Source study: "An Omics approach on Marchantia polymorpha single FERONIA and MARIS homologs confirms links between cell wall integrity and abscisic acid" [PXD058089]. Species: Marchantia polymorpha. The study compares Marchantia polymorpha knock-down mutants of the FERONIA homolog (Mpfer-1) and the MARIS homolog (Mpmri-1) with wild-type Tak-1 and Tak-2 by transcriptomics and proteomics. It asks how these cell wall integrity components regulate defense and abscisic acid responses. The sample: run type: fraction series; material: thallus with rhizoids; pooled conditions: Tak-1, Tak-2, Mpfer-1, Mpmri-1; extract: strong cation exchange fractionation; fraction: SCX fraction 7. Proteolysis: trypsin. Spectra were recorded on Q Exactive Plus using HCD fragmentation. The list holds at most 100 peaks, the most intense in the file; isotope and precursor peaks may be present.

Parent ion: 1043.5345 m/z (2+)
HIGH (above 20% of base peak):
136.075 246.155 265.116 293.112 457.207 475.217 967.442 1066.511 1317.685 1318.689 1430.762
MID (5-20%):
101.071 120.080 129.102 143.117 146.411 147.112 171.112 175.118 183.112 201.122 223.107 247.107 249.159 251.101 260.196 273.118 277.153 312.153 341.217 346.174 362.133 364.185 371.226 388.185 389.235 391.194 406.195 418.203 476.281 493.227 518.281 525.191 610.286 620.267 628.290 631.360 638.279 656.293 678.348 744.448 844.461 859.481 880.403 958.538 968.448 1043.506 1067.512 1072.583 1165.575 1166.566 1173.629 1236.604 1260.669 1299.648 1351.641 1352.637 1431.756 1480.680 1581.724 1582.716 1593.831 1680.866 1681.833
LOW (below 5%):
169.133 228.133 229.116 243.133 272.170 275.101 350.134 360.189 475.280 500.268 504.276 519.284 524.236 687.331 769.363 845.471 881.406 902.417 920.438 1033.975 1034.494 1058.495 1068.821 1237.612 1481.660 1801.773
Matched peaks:
mz,ion
129.102,y1-18
136.075,imm Y
143.117,int(LG-28)
147.112,y1
171.112,int(LG)
183.112,int(LS-18)
201.122,int(LS)
223.107,int(SY-28)
229.116,int(DL)
243.133,int(IE)
249.159,int(YL-28)
251.101,int(SY)
260.196,y2
265.116,a2
275.101,b2-18
277.153,int(YL)
293.112,b2
346.174,int(YLS-18)
364.185,int(YLS)
371.226,y3-18
388.185,b3-18
389.235,y3
406.195,b3
475.217,b4-18
493.227,b4
500.268,y4-18
518.281,y4
519.284,y4+i
631.360,y5
638.279,b5-18
656.293,b5
744.448,y6
769.363,b6
859.481,y7
958.538,y8
1072.583,y9
1173.629,y10
1260.669,y11
1317.685,y12
1318.689,y12+i
1430.762,y13
1431.756,y13+i
1593.831,y14
1680.866,y15
Best match: EYLSYLGSTNVDLIEELK
Conf.: very high, 99%
Theoretical neutral mass: 2085.0518 Da | Precursor mass error: +1.3 ppm | Bonds covered: 16 of 17 | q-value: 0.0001 | Observed mass: 2085.054 Da | Residues whose order the peaks leave open: E1-Y2